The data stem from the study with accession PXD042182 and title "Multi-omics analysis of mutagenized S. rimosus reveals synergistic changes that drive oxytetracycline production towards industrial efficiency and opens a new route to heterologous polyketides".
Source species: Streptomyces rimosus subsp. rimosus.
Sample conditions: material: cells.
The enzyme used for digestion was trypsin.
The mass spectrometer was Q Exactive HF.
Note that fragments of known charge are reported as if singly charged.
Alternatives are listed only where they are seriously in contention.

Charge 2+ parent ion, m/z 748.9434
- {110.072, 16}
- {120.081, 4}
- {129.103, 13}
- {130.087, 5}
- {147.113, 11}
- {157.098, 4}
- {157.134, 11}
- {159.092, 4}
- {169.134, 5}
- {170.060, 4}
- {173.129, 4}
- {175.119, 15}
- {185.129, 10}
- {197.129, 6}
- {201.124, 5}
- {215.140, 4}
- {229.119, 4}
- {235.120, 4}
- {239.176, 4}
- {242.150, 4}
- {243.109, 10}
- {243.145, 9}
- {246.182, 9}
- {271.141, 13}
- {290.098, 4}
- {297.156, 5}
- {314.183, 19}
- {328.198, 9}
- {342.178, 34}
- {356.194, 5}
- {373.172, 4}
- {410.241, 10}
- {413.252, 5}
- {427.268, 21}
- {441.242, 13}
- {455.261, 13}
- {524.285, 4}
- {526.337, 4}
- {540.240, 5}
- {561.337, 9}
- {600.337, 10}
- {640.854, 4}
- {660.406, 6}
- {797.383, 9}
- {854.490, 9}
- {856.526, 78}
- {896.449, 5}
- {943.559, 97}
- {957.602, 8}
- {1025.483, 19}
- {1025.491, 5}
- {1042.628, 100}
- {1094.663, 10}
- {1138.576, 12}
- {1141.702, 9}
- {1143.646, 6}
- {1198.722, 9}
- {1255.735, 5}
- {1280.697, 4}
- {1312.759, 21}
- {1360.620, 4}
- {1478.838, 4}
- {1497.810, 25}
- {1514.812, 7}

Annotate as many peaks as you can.
1042.628 (y10); 943.559 (y9); 856.526 (y8); 1312.759 (y14); 427.268 (a6); 175.119 (y1); 129.103 (internal GV-CO); 271.141 (internal GGGV); 455.261 (b6); 157.134 (a2); 185.129 (b2); 243.109 (internal AGGG); 328.198 (a5); 561.337 (y5); 1141.702 (y11); 1198.722 (y12); 660.406 (y6); 197.129 (internal PV); 356.194 (b5); 1255.735 (y13); 201.124 (internal VT); 169.134 (internal PV-CO); 173.129 (internal VT-CO); 157.098 (internal GV); 242.150 (b3)

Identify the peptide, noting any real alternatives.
{"IAGGGVVSPVVSVTVR": "99%"}

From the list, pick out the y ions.
y1, y5, y6, y8, y9, y10, y11, y12, y13 and y14.

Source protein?
Uncharacterized protein (SRIMR7_17655, A0ABY3Z396), residues 118 to 133.

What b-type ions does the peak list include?
b2, b3, b5 and b6.

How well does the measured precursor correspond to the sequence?
The mass error is 0.0 ppm, as the calculated m/z is 748.9434.